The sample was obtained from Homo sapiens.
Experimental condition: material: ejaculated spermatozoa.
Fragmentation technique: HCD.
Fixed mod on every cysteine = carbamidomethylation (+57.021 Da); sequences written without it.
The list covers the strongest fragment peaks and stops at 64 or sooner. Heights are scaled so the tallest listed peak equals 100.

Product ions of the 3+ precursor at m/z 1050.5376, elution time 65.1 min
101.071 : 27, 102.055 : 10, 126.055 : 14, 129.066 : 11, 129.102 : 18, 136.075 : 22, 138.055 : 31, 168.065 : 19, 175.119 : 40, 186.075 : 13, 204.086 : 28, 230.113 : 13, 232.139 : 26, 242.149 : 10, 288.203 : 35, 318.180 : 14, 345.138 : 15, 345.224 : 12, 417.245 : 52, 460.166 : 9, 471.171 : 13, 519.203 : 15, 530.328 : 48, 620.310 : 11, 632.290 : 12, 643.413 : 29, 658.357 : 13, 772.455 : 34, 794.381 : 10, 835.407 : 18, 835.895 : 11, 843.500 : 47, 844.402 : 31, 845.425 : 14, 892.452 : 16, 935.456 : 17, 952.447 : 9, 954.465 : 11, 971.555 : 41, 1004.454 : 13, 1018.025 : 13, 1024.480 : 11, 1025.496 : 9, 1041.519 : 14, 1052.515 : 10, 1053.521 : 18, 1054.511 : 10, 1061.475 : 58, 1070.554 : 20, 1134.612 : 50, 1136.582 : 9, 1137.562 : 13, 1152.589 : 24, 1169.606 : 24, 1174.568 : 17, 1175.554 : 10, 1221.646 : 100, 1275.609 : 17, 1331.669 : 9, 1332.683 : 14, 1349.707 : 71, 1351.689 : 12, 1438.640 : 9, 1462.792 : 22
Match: QTEELNKQVVSSSEQLQSYQAEIIELR (confidence 99%)
Modifications: none | Formula: C134H221N37O50 | Calculated mass: 3148.5888 Da | Error: +0.7 ppm | Matched intensity: 61% | Cleavages seen: 15 of 26 | Precursor neutral mass: 3148.591 Da | Order not fixed by the main ion series: Q1-T2, E3-V9, S11-Q15
Annotation: y10 1221.646 | y11 1349.707 | y3 417.245 | y9 1134.612 | y4 530.328 | y7 843.500 | y8 971.555 | y1 175.119 | y2 288.203 | y6 772.455 | b15²⁺ 844.402 | y5 643.413 | a1 101.071 | b10 1169.606 | b10-NH3 1152.589 | imm(Y) 136.075 | y12 1462.792 | b9 1070.554 | b15-H2O²⁺ 835.407 | b9-NH3 1053.521 | SEQ internal 345.138 | y11-NH3 1332.683 | b2 230.113 | b4-NH3 471.171 | b15-NH3²⁺ 835.895 | b11-NH3²⁺ 620.310 | imm(E) 102.055 | QL internal 242.149